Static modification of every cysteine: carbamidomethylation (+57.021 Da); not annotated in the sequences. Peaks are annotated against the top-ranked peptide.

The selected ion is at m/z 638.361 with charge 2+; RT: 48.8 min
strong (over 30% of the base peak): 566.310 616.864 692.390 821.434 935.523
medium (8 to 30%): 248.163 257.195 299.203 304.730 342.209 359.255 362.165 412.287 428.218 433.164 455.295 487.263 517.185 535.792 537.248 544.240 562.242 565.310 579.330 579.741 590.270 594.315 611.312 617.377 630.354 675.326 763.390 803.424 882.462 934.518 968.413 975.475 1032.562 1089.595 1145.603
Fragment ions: 342.209 b3, 455.295 b4, 565.310 b10++, 692.390 y6, 803.424 y7-H2O, 821.434 y7, 934.518 y8, 1145.603 y10-NH3
Peptide call: IGK(carb)IEGFEVLK
Estimated confidence: 40%
Precursor neutral mass: 1274.707 Da

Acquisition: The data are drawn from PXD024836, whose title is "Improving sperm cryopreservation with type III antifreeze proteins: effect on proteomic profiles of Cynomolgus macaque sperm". Conditions of this sample: organism: Macaca fascicularis; material: sperm. Digest: trypsin. Tandem mass spectra were obtained on timsTOF Pro.